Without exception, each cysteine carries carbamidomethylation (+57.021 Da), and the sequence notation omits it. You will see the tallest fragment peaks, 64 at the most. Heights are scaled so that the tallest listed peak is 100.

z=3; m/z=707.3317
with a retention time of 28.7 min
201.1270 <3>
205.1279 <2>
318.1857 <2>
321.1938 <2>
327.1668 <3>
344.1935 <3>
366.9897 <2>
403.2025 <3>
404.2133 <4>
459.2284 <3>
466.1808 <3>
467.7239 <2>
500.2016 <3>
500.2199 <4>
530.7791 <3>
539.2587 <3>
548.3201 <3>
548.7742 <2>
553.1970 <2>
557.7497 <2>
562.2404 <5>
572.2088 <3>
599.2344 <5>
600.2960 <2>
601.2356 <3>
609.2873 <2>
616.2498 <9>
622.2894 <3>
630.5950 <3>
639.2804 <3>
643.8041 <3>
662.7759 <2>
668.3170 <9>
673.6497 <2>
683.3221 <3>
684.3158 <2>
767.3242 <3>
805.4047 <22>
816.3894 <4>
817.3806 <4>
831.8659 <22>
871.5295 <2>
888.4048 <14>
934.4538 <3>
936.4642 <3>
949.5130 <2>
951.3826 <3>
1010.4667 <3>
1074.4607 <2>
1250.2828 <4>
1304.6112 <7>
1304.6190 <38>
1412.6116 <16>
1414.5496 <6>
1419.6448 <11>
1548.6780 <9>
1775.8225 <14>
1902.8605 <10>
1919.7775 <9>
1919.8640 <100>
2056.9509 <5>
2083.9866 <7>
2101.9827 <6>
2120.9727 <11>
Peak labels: 548.3201 y4, 805.4047 y6 +PC, 403.2025 y6^2, 934.4538 y7 +E, 467.7239 y7^2, 1304.6190 y10 +PCI, 1419.6448 y11 +D, 1548.6780 y12 +E, 831.8659 y13^2 +N, 1775.8225 y14 +L, 888.4048 y14^2, 1919.8640 y16 +GS, 673.6497 y17^3 +V, 201.1270 b2 +TV, 816.3894 b8, 1412.6116 b13, 643.8041 y10-H2O^2, 1902.8605 y16-NH3, 327.1668 b4-H2O, 684.3158 b7-NH3, 500.2199 internal-PCIE
Candidates, best first: {"TVGSLNEDPCIEPCLCKK": "99%"}
Monoisotopic mass: 2118.9748 Da; Error: -0.7 ppm; Matched intensity: 64%; Bonds covered: 11 of 17; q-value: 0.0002; Species: Mus musculus; Neutral mass: 2118.973 Da; Residues the ladder does not order: G3-S4, P9-I11, L15-K18

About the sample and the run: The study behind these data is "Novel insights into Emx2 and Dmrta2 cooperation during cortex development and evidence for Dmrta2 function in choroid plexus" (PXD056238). The sample derives from Mus musculus. Proteolysis was carried out with trypsin. Analysis was carried out on timsTOF Pro.